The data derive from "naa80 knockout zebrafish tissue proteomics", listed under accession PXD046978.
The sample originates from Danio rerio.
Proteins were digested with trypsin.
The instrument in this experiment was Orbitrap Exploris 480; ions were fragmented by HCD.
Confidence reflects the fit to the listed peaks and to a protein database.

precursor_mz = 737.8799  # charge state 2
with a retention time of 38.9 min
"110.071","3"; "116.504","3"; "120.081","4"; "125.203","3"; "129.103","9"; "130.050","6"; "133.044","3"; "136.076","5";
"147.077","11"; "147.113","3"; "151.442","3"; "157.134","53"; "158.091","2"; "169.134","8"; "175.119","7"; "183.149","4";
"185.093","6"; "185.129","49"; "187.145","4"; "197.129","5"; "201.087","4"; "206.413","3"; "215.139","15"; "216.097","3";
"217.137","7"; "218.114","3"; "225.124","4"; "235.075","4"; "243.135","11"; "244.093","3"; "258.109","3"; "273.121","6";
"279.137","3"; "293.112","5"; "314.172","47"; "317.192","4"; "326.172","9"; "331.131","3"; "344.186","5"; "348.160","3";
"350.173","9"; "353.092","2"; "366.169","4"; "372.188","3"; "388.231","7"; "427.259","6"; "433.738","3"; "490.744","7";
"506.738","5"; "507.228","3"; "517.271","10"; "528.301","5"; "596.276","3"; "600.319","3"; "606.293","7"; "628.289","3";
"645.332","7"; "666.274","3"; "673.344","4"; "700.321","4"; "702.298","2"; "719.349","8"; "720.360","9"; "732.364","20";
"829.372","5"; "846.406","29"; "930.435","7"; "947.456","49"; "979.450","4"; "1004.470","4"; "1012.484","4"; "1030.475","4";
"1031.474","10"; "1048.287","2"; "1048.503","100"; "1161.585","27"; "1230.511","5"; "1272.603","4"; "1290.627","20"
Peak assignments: 175.119 [y(1) +R]; 317.192 [y(3) +AA]; 388.231 [y(4) +A]; 517.271 [y(5) +E]; 645.332 [y(6) +Q]; 732.364 [y(7) +S]; 846.406 [y(8) +N]; 947.456 [y(9) +T]; 1048.503 [y(10) +T]; 1161.585 [y(11) +I]; 1290.627 [y(12) +E]; 185.129 [b(2) +AI]; 314.172 [b(3) +E]; 427.259 [b(4) +I]; 528.301 [b(5) +T]; 158.091 [y(1)-17]; 829.372 [y(8)-17]; 930.435 [y(9)-17]; 1031.474 [y(10)-17]; 157.134 [a(2)]; 187.145 [internal-IT-28]; 197.129 [internal-IT-18]; 201.087 [internal-EA]; 215.139 [internal-IT]; 216.097 [internal-TN]; 225.124 [internal-IE-18]; 243.135 [internal-IE]; 258.109 [internal-QE]
Rank 1: AIEITTNSQEAAAR (99%)
Modifications: none
Chemical formula: C60H103N19O24
Calculated mass: 1473.7423 Da
Share of listed intensity explained: 69%
Source protein: Major vault protein (mvp, Q6P3L0)
Residues: 665-678
Protein's organism: Danio rerio
Precursor neutral mass: 1473.745 Da